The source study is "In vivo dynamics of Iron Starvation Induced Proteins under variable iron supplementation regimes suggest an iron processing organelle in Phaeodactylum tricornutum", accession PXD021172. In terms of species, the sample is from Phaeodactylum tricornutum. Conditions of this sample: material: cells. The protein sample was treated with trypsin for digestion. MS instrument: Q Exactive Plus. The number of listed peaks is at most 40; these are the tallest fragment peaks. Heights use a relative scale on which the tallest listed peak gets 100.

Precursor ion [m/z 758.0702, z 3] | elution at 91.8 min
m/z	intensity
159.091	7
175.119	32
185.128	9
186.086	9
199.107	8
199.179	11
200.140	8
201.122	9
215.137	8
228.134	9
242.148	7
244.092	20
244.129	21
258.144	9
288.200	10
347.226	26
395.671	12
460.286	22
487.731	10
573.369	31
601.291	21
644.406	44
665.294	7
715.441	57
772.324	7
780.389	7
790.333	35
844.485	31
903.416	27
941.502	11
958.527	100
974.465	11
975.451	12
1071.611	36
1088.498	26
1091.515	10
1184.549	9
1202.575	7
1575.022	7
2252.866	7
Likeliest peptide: TPGFSGAD[Carbamidomethyl]LANLLNEAAILATR
Reliability: 65%
Other contenders: anything else (prob. 35%)
Explained peaks:
159.091	7	n/a
175.119	32	y1
185.128	9	int(LA)
186.086	9	int(AN)
199.107	8	b2
199.179	11	n/a
200.140	8	n/a
201.122	9	n/a
215.137	8	n/a
228.134	9	a3
242.148	7	n/a
244.092	20	int(AD[Carbamidomethyl])
244.129	21	n/a
258.144	9	n/a
288.200	10	n/a
347.226	26	n/a
395.671	12	n/a
460.286	22	y4
487.731	10	n/a
573.369	31	y5
601.291	21	n/a
644.406	44	y6
665.294	7	n/a
715.441	57	y7
772.324	7	b8-H2O
780.389	7	n/a
790.333	35	b8
844.485	31	y8
903.416	27	b9
941.502	11	y9-NH3
958.527	100	y9
974.465	11	n/a
975.451	12	n/a
1071.611	36	y10
1088.498	26	b11
1091.515	10	n/a
1184.549	9	b12-NH3
1202.575	7	n/a
1575.022	7	n/a
2252.866	7	n/a